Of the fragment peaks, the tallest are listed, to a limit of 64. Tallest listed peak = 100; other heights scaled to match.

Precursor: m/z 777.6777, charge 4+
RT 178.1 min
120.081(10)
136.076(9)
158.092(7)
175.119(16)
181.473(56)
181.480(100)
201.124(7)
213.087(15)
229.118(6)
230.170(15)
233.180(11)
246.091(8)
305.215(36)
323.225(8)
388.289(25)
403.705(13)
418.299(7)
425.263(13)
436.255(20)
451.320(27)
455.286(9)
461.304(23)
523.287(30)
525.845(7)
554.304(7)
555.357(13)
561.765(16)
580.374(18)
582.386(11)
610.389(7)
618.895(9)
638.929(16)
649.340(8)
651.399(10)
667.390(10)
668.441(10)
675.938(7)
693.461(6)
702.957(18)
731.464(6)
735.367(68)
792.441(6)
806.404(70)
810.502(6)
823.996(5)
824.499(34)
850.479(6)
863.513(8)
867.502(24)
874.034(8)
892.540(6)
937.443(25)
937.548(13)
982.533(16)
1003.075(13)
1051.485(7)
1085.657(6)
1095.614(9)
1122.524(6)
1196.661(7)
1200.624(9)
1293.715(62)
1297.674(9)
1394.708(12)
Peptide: [TMTpro]-MSPDAMNALFK[TMTpro]PTIDSIIEHLR, very strong, 99%
Mods: a TMTpro tag on the N-terminus and a TMTpro tag on K11; Chemical formula: C126[13C]14H229N31[15N]4O39S2; Precursor error: +0.4 ppm; Explained intensity: 43%; Residues whose order the peaks leave open: P3-D4, L9-F10, S16-I17, H20-L21
Explained peaks: 175.119 (y1) | 425.263 (y3) | 554.304 (y4) | 667.390 (y5) | 867.502 (y7) | 982.533 (y8) | 1095.614 (y9) | 1196.661 (y10) | 1293.715 (y11) | 863.513 (y12++) | 436.255 (b1) | 523.287 (b2) | 735.367 (b4) | 806.404 (b5) | 937.443 (b6) | 1051.485 (b7) | 1122.524 (b8) | 158.092 (y1-NH3) | 850.479 (y7-NH3) | 693.461 (internal-LFK[TMTpro]) | 120.081 (F immonium) | 305.215 (tag ion)

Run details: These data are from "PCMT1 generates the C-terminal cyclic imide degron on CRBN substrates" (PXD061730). The study's record names Homo sapiens and Mus musculus. Experimental condition: run type: fraction series; material: hippocampus; tmt channels: wild type and Crbn knockout mice (4 each); fraction: 14. Enzyme: trypsin. Spectra from Orbitrap Eclipse, fragmentation method HCD.